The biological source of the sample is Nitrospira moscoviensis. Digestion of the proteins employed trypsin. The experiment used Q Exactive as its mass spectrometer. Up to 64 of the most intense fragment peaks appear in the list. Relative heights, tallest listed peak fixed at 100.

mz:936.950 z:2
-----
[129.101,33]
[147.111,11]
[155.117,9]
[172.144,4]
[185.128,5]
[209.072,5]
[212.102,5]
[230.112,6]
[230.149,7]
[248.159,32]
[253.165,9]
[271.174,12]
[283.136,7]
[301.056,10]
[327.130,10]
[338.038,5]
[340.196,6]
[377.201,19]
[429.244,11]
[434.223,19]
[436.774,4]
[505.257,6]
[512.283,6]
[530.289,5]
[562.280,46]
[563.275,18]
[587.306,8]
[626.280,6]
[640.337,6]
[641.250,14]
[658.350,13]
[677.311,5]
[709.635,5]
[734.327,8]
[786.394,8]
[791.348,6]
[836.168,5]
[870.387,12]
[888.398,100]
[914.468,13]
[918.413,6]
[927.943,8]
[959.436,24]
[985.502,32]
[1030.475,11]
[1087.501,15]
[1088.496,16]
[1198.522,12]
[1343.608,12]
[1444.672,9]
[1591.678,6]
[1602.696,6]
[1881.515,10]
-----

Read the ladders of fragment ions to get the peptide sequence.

The neutral mass calculated from the precursor m/z 936.950 and charge 2+ is 1871.885 Da.

y series, C-terminal residue first, counted from water plus a proton (19.018):
y1 147.111: +128.093 = K
y2 248.159: +101.048 = T
y3 377.201: +129.042 = E
y4 434.223: +57.022 = G
y5 505.257: +71.034 = A
y6 562.280: +57.023 = G
y7 677.311: +115.031 = a gap consistent with D
y8 734.327: +57.016 = G
y9 791.348: +57.021 = G
y10 888.398: +97.050 = P
y11 959.436: +71.038 = A
y12 1030.475: +71.039 = A
y13 1087.501: +57.026 = G
y 1343.608: +256.107 = a gap consistent with Q + Q
y 1444.672: +101.064 = T
Spacing between the final y ion and MH+: 428.22 = an open gap

For the b series, read from the N-terminus and start from a proton (1.007):
b 271.174: +270.167 = an open gap
b 429.244: +158.070 = a gap that fits A + S, or G + T (order open)
b 530.289: +101.045 = T
b 587.306: +57.017 = G
b 658.350: +71.044 = A
b 786.394: +128.044 = Q
b 914.468: +128.074 = a gap that fits Q, or A + G (order open)
b 985.502: +71.034 = A

What the steps support is [gap 270.167][gap 158.070]TGAQGAAPGG[gap 115.031]GAGETK; they leave the rest open.

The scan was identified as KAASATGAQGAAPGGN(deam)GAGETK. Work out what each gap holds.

270.167 = KAA (calculated 270.169)
158.070 = SA (calculated 158.069)
115.031 = N(deam) (calculated 115.027)
Whole peptide: calculated 1871.897 Da, measured 1871.885.

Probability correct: 99%
Ions assigned: 147.111 is y1 | 248.159 is y2 | 377.201 is y3 | 434.223 is y4 | 505.257 is y5 | 562.280 is y6 | 677.311 is y7 | 734.327 is y8 | 791.348 is y9 | 888.398 is y10 | 959.436 is y11 | 1030.475 is y12 | 1087.501 is y13 | 1343.608 is y16 | 1444.672 is y17 | 271.174 is b3 | 429.244 is b5 | 530.289 is b6 | 587.306 is b7 | 658.350 is b8 | 786.394 is b9 | 914.468 is b11 | 985.502 is b12 | 129.101 is y1-H2O | 230.149 is y2-H2O | 870.387 is y10-H2O | 1198.522 is y14-NH3 | 253.165 is b3-H2O | 340.196 is b4-H2O | 512.283 is b6-H2O | 640.337 is b8-H2O | 172.144 is a2 | 927.943 is prec-H2O^2+ | 212.102 is PGG internal | 230.112 is AAS internal | 283.136 is APGG internal | 327.130 is PGGN(deam) internal | 1088.496 is y13 iso1